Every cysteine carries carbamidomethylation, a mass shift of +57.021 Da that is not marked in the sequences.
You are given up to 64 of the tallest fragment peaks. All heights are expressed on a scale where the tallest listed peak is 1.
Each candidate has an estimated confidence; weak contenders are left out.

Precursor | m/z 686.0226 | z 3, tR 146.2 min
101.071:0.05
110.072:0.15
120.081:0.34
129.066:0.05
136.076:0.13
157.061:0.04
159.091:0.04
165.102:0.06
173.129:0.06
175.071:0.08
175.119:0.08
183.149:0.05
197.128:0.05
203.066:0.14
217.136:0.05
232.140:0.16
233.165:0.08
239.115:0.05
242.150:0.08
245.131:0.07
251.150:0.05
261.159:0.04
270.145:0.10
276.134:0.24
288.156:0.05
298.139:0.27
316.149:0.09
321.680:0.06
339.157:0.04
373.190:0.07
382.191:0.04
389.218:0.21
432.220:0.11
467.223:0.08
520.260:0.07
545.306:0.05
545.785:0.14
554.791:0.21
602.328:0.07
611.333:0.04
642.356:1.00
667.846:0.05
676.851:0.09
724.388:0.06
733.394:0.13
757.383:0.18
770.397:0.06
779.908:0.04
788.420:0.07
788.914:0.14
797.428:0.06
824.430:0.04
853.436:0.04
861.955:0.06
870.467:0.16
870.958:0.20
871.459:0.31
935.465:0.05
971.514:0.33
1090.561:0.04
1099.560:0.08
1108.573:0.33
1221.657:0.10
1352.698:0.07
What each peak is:
m/z 175.119: y1+ +R
m/z 232.140: y2+ +G
m/z 432.220: y4+ +AE
m/z 545.306: y5+ +L
m/z 642.356: y6+ +P
m/z 321.680: y6++
m/z 757.383: y7+ +D
m/z 870.467: y8+ +L
m/z 971.514: y9+ +T
m/z 1108.573: y10+ +H
m/z 554.791: y10++
m/z 1221.657: y11+ +I
m/z 611.333: y11++
m/z 1352.698: y12+ +M
m/z 676.851: y12++
m/z 733.394: y13++ +L
m/z 797.428: y14++ +Q
m/z 870.958: y15++ +F
m/z 203.066: b2+ +N[Deamidated]S
m/z 316.149: b3+ +I
m/z 853.436: y8-NH3+
m/z 1090.561: y10-H2O+
m/z 545.785: y10-H2O++
m/z 602.328: y11-H2O++
m/z 667.846: y12-H2O++
m/z 724.388: y13-H2O++
m/z 788.420: y14-H2O++
m/z 788.914: y14-NH3++
m/z 861.955: y15-H2O++
m/z 298.139: b3-H2O+
m/z 175.071: a2+
m/z 288.156: a3+
m/z 217.136: internal LM-CO
m/z 233.165: internal IF-CO
m/z 239.115: internal HT
m/z 242.150: internal QL
m/z 245.131: internal LM
m/z 251.150: internal IH
m/z 261.159: internal IF
m/z 276.134: internal FQ
m/z 373.190: internal QLM
m/z 382.191: internal MIH
m/z 389.218: internal IFQ
m/z 467.223: internal HTLD
m/z 520.260: internal FQLM
m/z 101.071: imm. Q
m/z 110.072: imm. H
m/z 120.081: imm. F
m/z 871.459: y15++ 13C
First choice: N[Deamidated]SIFQLMIHTLDPLAEGR (98%)
Monoisotopic mass: 2055.0459 Da; Explained intensity: 88%; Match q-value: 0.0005; Precursor neutral mass: 2055.046 Da

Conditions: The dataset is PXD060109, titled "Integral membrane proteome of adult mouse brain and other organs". Sample source (organism): Mus musculus. Sample details: genotype: wild type; material: forebrain; extract: integral membrane fraction (carbonate-extracted); time: adult. Digested with trypsin.